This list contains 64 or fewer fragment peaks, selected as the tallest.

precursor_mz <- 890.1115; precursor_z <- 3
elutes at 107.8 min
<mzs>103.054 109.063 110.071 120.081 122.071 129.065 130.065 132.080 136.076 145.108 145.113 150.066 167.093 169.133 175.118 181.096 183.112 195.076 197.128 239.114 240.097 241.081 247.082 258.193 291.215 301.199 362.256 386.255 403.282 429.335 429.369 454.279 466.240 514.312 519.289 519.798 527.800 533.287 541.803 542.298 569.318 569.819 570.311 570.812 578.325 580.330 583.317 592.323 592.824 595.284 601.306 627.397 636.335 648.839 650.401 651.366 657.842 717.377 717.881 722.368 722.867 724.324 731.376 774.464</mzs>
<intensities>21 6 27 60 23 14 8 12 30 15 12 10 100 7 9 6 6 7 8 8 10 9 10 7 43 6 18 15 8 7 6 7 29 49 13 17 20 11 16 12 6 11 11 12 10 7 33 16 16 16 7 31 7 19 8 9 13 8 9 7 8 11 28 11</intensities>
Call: (+144.10)-LQQLFNH(+57.02)TMFILEQEEYQR
Estimated probability: 70%
Other contenders: something unlisted [30%]
Neutral mass: 2667.313 Da
Peak identities: {"immonium H": 110.071, "immonium F": 120.081, "immonium Y": 136.076, "y1": 175.118, "b1": 258.193, "b2": 386.255, "y3": 466.240, "b3": 514.312, "b7-NH3++": 533.287, "b7++": 541.803, "b8-H2O++": 583.317, "b8++": 592.323, "b8++ iso1": 592.824, "y4": 595.284, "b4": 627.397, "b9-H2O++": 648.839, "b9++": 657.842, "b10-H2O++": 722.368, "b10-NH3++": 722.867, "y5": 724.324, "b10++": 731.376, "b5": 774.464}

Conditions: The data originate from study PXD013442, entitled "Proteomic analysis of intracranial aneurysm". Sample organism: Homo sapiens. Sample details: material: brain vessel tissue; groups in itraq mix: control and three intracranial aneurysm subgroups (pooled). Protein digestion was performed with trypsin. Run on LTQ Orbitrap, fragmented with HCD.